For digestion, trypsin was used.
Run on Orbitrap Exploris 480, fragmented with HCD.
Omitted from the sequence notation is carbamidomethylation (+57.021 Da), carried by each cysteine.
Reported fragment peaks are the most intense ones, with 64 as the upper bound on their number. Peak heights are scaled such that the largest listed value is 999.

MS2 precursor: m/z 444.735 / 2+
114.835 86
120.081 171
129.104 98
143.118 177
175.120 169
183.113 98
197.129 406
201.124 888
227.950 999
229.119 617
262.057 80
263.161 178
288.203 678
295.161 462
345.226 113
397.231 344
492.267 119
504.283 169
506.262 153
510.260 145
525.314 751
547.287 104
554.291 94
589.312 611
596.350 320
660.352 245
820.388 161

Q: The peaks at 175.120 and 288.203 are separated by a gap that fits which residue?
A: Here the gap is 113.083, a match for leucine or isoleucine (L/I) with its residue mass of 113.084.

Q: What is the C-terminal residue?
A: That is arginine (R).

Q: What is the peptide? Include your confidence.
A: DLAPM[+15.9949]GIR
Match probability: 99%

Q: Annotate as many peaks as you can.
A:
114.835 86 ?
120.081 171 ?
129.104 98 ?
143.118 177 ?
175.120 169 y1
183.113 98 ?
197.129 406 ?
201.124 888 a2
227.950 999 ?
229.119 617 b2
262.057 80 ?
263.161 178 y5-CH4SO(2+)
288.203 678 y2
295.161 462 y5(2+)
345.226 113 y3
397.231 344 ?
492.267 119 ?
504.283 169 ?
506.262 153 ?
510.260 145 ?
525.314 751 y5-CH4SO
547.287 104 ?
554.291 94 ?
589.312 611 y5
596.350 320 y6-CH4SO
660.352 245 y6
820.388 161 ?

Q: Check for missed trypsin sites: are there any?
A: No missed cleavages.

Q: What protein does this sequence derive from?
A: 3-hydroxyacyl-CoA dehydrogenase type-2 (Hsd17b10, G5BAY5, Heterocephalus glaber), residues 185 to 192.